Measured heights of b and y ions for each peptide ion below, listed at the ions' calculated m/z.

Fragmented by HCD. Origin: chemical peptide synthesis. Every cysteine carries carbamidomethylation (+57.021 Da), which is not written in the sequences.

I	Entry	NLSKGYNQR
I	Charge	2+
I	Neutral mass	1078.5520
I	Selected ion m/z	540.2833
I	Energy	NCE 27
- 175.119 (10) (y1),
- 228.134 (55) (b2),
- 303.178 (3) (y2),
- 315.166 (13) (b3),
- 383.204 (17) (y6(2+)),
- 417.220 (8) (y3),
- 426.720 (87) (y7(2+)),
- 483.262 (33) (y8(2+)),
- 580.284 (14) (y4),
- 637.305 (99) (y5),
- 663.346 (3) (b6),
- 765.400 (41) (y6),
- 852.432 (100) (y7)

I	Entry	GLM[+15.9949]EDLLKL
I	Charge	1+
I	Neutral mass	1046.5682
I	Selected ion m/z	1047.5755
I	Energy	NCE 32
- 260.197 (45) (y2),
- 318.148 (35) (b3),
- 373.281 (23) (y3),
- 447.191 (15) (b4),
- 486.365 (19) (y4),
- 562.218 (75) (b5),
- 675.302 (100) (b6),
- 788.386 (41) (b7)

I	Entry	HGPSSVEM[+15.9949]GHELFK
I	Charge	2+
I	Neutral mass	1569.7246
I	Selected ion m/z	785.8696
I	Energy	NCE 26
- 147.113 (6) (y1),
- 195.088 (71) (b2),
- 294.181 (20) (y2),
- 407.265 (26) (y3),
- 466.204 (4) (b5),
- 518.219 (5) (b10(2+)),
- 536.308 (12) (y4),
- 565.273 (8) (b6),
- 582.741 (61) (b11(2+)),
- 639.283 (76) (b12(2+)),
- 673.367 (5) (y5),
- 688.829 (40) (y12(2+)),
- 694.315 (11) (b7),
- 712.817 (71) (b13(2+)),
- 717.340 (100) (y13(2+)),
- 730.388 (10) (y6),
- 841.351 (4) (b8),
- 877.424 (9) (y7),
- 898.372 (5) (b9),
- 1006.466 (15) (y8),
- 1035.431 (8) (b10),
- 1105.535 (5) (y9),
- 1164.474 (14) (b11),
- 1192.567 (8) (y10),
- 1277.558 (9) (b12),
- 1279.599 (4) (y11),
- 1376.651 (52) (y12),
- 1433.673 (22) (y13)